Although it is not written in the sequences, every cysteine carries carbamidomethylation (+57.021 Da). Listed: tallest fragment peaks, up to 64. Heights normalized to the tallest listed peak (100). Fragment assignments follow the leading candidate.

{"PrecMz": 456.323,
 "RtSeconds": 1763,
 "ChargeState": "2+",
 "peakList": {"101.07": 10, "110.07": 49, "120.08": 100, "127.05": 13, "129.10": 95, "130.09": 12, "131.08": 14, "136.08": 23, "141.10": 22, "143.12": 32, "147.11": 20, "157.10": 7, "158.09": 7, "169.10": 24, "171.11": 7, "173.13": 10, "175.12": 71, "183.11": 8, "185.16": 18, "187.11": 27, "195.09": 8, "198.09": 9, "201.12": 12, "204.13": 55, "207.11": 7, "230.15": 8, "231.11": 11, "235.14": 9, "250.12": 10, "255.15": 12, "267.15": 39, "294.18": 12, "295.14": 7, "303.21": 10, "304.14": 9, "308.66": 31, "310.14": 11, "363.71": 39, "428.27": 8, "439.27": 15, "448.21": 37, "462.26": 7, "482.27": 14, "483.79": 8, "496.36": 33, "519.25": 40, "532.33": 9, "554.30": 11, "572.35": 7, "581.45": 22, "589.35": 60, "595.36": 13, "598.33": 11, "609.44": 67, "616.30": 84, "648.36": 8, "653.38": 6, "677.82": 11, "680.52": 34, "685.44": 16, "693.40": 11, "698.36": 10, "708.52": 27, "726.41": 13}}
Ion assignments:
ion	m/z
y1	147.11
y2	204.13
y3	303.21
b4	496.36
b5	609.44
b6	708.52
y1-H2O	129.10
y1-NH3	130.09
y2-NH3	187.11
a5	581.45
a6	680.52
Peptide matches:
#1 LRLILVGK (speculative, 30%)
#2 LRIILVGK (speculative, 30%)
#3 LRILLVGK (speculative, 30%)
The I/L forms fit the peaks equally well.
Observed mass: 910.631 Da

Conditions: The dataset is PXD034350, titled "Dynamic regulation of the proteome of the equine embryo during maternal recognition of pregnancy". Organism(s): Equus caballus. Conditions of this sample: material: embryo (conceptus). The digesting enzyme was trypsin. Instrument and fragmentation method: Q Exactive HF, HCD.